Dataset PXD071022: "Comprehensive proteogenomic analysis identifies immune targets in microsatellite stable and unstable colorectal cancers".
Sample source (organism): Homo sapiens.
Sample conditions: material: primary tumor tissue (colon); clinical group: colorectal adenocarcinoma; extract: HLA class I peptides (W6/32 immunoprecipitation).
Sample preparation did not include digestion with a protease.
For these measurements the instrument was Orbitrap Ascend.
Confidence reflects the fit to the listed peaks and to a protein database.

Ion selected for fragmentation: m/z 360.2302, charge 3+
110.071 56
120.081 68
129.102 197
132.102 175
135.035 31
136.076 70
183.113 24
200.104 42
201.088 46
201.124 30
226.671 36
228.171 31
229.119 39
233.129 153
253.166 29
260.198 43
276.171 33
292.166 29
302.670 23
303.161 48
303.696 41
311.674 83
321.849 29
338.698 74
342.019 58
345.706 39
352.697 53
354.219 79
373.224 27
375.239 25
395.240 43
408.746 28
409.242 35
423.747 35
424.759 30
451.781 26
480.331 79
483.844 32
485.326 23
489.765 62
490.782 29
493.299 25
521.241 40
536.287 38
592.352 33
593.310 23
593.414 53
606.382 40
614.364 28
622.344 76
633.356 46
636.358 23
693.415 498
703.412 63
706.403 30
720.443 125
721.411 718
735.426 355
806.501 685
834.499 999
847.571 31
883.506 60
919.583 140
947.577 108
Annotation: 132.10 is y1 +I, 493.30 is b4, 622.34 is b5 +E, 311.67 is b5^2+, 721.41 is b6 +V, 834.50 is b7 +L, 947.58 is b8 +L, 183.11 is b2-NH3, 302.67 is b5-H2O^2+, 303.16 is b5-NH3^2+, 352.70 is b6-NH3^2+, 408.75 is b7-H2O^2+, 409.24 is b7-NH3^2+, 693.42 is a6, 806.50 is a7, 919.58 is a8, 201.12 is internal EV-CO, 229.12 is internal EV, 110.07 is imm H
Top hit: KARHEVLLI [0.99]
Formula: C49H87N15O12
Bond coverage: 5 of 8
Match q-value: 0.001
Organism: Homo sapiens
Neutral mass: 1077.669 Da